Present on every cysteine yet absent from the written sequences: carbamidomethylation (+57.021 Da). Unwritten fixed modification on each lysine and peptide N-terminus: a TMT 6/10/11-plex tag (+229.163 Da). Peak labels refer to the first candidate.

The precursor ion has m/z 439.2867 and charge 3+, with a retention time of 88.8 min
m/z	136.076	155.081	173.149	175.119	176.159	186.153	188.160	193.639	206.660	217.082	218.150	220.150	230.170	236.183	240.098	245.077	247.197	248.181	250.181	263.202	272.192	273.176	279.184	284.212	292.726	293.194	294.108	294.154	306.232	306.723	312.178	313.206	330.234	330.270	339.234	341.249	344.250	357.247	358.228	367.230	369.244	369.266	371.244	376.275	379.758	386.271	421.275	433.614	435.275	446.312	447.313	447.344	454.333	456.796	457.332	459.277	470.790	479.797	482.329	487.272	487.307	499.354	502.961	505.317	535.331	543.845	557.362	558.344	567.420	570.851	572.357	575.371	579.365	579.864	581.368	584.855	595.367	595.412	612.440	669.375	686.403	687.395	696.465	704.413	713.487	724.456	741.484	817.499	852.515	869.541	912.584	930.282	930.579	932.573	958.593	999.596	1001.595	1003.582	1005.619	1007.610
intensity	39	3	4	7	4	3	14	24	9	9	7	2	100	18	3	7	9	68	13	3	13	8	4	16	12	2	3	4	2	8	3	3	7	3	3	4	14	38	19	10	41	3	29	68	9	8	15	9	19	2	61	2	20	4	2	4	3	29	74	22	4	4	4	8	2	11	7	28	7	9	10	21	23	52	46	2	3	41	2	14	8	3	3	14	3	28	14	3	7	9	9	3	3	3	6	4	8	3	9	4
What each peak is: {"193.639": "b1^2", "230.170": "cleaved tag", "250.181": "b2^2", "306.723": "b3^2", "371.244": "b4^2", "376.275": "y1", "386.271": "b1", "433.614": "prec-NH3^3", "435.275": "b5^2", "447.313": "y2", "470.790": "b6^2", "482.329": "b2-NH3", "499.354": "b2", "557.362": "y3-H2O", "558.344": "y3-NH3", "575.371": "y3", "595.412": "b3-NH3", "612.440": "b3", "686.403": "y4-H2O", "704.413": "y4", "713.487": "a4", "724.456": "b4-NH3", "741.484": "b4", "817.499": "y5", "852.515": "b5-NH3", "869.541": "b5", "930.579": "y6"}
Shortlist:
1. RLIEQAK, 80%
2. RLLEQAK, 20%
Mass alone cannot separate the I and L versions.
Precursor neutral mass: 1314.838 Da

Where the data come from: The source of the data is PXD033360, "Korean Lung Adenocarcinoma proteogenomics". Sample from Homo sapiens. Recorded for this sample: material: lung tissue; clinical group: never-smoker lung adenocarcinoma without EGFR or ALK alteration; extract: tryptic peptides, high-pH reversed-phase fraction, global proteome; fraction: 10. The proteins had been digested by trypsin. How were the spectra acquired? On Q Exactive, using HCD.